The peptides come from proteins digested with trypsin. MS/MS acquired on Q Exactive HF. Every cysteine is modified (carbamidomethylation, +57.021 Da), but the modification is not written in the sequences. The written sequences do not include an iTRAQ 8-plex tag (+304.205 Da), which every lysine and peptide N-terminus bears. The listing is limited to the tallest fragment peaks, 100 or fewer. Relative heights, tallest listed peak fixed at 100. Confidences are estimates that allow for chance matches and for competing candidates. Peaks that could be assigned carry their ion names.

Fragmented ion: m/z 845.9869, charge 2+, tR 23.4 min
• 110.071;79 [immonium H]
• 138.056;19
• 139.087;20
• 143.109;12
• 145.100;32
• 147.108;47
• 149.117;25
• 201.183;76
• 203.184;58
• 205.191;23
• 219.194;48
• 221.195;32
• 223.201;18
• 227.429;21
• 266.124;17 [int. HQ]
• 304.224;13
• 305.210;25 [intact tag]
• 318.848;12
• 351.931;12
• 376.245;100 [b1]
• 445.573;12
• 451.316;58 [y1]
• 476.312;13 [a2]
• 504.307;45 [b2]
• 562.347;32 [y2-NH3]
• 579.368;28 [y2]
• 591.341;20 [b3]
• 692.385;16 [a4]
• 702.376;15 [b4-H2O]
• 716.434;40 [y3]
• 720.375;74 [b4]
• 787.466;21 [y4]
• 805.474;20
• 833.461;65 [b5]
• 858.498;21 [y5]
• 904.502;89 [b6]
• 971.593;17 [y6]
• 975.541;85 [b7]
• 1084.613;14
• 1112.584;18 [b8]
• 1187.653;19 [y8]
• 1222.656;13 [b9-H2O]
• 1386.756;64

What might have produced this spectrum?
1) AQSELAAHQK - 0.99